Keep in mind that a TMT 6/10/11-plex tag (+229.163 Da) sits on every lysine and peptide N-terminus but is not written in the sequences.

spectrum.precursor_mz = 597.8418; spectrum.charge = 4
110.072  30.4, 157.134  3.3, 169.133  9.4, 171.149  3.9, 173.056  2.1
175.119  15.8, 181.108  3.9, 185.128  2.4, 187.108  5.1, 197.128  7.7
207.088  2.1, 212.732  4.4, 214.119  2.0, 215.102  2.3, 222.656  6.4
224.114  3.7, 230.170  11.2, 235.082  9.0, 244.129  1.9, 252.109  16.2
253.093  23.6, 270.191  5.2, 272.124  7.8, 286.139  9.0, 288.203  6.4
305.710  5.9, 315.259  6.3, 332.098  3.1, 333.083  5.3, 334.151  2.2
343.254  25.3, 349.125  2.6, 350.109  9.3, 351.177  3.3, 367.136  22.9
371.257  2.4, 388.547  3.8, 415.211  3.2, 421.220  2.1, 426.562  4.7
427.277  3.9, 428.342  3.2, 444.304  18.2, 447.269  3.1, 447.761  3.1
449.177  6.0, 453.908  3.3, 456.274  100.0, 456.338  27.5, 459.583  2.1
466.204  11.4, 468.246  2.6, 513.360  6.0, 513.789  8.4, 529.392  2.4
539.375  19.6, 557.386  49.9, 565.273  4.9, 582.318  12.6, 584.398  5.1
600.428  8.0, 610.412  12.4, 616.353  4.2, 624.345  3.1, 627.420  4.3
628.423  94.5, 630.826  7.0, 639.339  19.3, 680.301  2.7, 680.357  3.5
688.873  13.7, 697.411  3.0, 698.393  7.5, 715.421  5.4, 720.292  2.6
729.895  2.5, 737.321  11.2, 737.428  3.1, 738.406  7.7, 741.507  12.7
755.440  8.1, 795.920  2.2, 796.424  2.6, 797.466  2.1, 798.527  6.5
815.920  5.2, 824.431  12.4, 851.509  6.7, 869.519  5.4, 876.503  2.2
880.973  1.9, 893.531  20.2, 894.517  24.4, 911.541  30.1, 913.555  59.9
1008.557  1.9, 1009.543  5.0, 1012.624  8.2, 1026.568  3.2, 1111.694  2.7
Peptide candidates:
  LITAIGDVVNHDPVVGDRLR, probability 0.99
PTMs: only the fixed ones | Precursor mass error: -4.5 ppm | Share of listed intensity explained: 87% | Cleavages seen: 17 of 19 | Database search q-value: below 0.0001
Explained peaks:
mz,ion
456.274,y8(2+)
628.423,b4
913.555,b7
557.386,b3
110.072,Imm-H
911.541,y8
456.338,b2
343.254,b1
894.517,y8-NH3
253.093,internal HD
367.136,internal NHD
893.531,y8-H2O
539.375,b3-H2O
639.339,y11(2+)
444.304,y3
252.109,internal NH
175.119,y1
688.873,y12(2+)
741.507,b5
582.318,y10(2+)
610.412,b4-H2O
824.431,y15(2+)
466.204,internal VNHD
230.170,whole tag
169.133,internal PV-CO
286.139,internal IGD
513.789,y9(2+)
1012.624,b8
600.428,a4
272.124,internal GDV
197.128,internal PV
738.406,y13(2+)
698.393,y6-NH3
630.826,y11-NH3(2+)
798.527,b6
222.656,y3(2+)
288.203,y2
315.259,a1
715.421,y6
815.920,y15-NH3(2+)
270.191,y2-H2O
187.108,internal DV-CO
1009.543,y9-NH3
426.562,y11(3+)
616.353,y5
427.277,y3-NH3
388.547,y10(3+)
224.114,internal NH-CO
680.357,y12-NH3(2+)
351.177,internal VNH
157.134,internal AI-CO
428.342,a2
1026.568,y9
624.345,internal PVVGDR
447.269,y8-H2O(2+)
447.761,y8-NH3(2+)
697.411,y6-H2O
1111.694,b9
796.424,y14(2+) M+1
468.246,internal PVVGD
729.895,y13-NH3(2+)
529.392,a3
185.128,internal AI
215.102,internal DV
795.920,y14(2+)
173.056,internal GD
797.466,y7-NH3
459.583,y12(3+)
214.119,internal VN
1008.557,y9-H2O
880.973,y16(2+)

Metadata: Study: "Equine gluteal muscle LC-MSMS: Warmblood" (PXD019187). Sample organism: Equus caballus. Protease: trypsin. The mass spectrometer used for acquisition was Q Exactive HF.